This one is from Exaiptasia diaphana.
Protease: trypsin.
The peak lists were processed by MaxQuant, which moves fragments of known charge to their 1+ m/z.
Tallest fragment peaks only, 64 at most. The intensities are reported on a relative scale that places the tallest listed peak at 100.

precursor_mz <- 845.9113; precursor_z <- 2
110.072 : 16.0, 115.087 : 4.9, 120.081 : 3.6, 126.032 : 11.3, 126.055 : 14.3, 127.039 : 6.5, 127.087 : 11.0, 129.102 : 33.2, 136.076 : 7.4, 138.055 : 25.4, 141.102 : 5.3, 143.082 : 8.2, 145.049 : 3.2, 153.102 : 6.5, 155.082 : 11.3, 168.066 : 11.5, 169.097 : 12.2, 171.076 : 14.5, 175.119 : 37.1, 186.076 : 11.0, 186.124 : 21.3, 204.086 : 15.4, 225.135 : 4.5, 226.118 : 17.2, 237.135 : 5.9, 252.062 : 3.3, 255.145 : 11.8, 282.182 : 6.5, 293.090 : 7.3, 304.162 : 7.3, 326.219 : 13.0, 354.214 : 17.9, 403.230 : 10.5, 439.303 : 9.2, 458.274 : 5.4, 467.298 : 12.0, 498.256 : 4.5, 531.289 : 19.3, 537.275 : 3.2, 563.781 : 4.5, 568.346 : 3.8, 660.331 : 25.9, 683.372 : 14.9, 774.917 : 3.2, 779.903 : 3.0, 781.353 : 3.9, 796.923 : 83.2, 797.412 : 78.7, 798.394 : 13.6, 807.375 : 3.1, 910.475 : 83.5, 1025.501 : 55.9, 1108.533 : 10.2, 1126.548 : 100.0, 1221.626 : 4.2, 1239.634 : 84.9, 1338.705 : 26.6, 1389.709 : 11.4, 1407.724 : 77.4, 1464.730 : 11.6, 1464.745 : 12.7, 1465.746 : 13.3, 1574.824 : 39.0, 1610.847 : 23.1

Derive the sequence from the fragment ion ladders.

The neutral mass is 1689.808 Da for the 2+ precursor at m/z 845.9113.

We read the y series from the C-terminus, starting from water plus a proton (19.018):
y1 175.119: +156.101 = R
y2 304.162: +129.043 = E
y3 403.230: +99.068 = V
y4 531.289: +128.059 = Q
y5 660.331: +129.042 = E
y7 910.475: +250.144 = a gap that fits H + L/I (order open)
y8 1025.501: +115.026 = D
y9 1126.548: +101.047 = T
y10 1239.634: +113.086 = L/I
y11 1338.705: +99.071 = V
Last y ion to MH+: 352.11 = an open gap

b series | from N-terminus | start H+ (1.007):
b2 186.124: +185.117 = a gap that fits G + K (order open)
b? 781.353: +595.229 = an open gap

Given the precursor mass, the b ion at 186.124 and the y ion at 1338.705 break bonds that are 166.99 apart: S(+79.97)

Putting the steps together: [gap 185.117]S[+79.9663]VLTD[gap 250.144]EQVER. This is not a full sequence. L is written for L/I.

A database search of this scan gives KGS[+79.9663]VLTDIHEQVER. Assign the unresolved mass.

185.117 = KG (calculated 185.116)
250.144 = IH (calculated 250.143)
Calculated mass 1689.809 Da; observed 1689.808 Da.

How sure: 0.99
Assigned peaks: 110.072 imm(H), 169.097 b2-NH3, 175.119 y1, 186.124 b2, 255.145 b3-H3PO4, 304.162 y2, 354.214 b4-H3PO4, 403.230 y3, 467.298 b5-H3PO4, 531.289 y4, 563.781 y9²⁺, 568.346 b6-H3PO4, 660.331 y5, 683.372 b7-H3PO4, 781.353 b7, 796.923 prec-H3PO4²⁺, 910.475 y7, 1025.501 y8, 1108.533 y9-H2O, 1126.548 y9, 1221.626 y10-H2O, 1239.634 y10, 1338.705 y11, 1407.724 y12-H3PO4, 1464.745 y13-H3PO4, 1465.746 y13-H3PO4+i